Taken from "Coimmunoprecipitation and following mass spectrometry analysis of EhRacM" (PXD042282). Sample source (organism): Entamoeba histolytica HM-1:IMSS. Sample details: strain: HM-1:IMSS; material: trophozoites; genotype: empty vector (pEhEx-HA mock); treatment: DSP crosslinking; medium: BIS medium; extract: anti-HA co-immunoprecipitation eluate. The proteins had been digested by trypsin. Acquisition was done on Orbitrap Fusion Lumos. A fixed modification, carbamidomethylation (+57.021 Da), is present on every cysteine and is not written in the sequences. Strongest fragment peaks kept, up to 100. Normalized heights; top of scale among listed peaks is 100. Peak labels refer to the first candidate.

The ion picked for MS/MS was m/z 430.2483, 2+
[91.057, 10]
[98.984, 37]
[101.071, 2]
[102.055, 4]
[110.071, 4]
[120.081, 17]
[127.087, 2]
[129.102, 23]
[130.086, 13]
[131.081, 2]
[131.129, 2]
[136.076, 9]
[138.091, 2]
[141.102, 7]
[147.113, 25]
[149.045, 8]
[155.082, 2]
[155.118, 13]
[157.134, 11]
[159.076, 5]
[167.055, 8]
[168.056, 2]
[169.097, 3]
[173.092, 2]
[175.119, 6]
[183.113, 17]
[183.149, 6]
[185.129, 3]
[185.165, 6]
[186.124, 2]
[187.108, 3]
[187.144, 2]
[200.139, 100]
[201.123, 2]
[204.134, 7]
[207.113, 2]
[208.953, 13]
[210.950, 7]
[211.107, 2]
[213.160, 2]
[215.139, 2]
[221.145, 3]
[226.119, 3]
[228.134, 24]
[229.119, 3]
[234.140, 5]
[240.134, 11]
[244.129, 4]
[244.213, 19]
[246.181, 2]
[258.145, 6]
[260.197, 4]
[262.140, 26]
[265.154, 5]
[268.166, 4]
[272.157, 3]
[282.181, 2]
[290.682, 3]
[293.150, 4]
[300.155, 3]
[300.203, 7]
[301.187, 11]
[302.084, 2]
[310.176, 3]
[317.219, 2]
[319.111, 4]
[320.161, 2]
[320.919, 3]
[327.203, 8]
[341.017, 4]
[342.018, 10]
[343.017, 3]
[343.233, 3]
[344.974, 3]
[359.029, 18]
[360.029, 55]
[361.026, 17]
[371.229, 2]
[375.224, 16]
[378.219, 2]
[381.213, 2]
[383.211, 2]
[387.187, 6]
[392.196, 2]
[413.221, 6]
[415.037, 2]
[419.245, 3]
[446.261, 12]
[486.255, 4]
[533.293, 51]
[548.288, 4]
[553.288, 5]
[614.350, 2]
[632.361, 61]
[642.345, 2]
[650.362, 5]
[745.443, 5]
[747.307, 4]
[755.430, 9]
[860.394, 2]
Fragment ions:
129.10 y1-H2O
130.09 y1-NH3
131.08 int SA-CO
147.11 y1
157.13 int AL-CO
159.08 int SA
169.10 int VS-H2O
185.13 int AL
185.17 int LV-CO
187.11 int VS
200.14 a2
201.12 int LD-CO
211.11 b2-NH3
213.16 int LV
228.13 b2
229.12 int LD
244.13 y2-H2O
258.15 y5-H2O(2+)
262.14 y2
300.16 int ALD
310.18 b3-NH3
327.20 b3
371.23 int LVSA
375.22 y3
387.19 int SALD
446.26 y4
533.29 y5
614.35 y6-H2O
632.36 y6
745.44 y7
Peptide call: NLVSALDK - very high
Mods: none
Chemical formula: C37H66N10O13
Calculated mass: 858.4811 Da
Matched intensity: 48%
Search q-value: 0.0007
Neutral mass: 858.482 Da
Order not shown by the fragments: none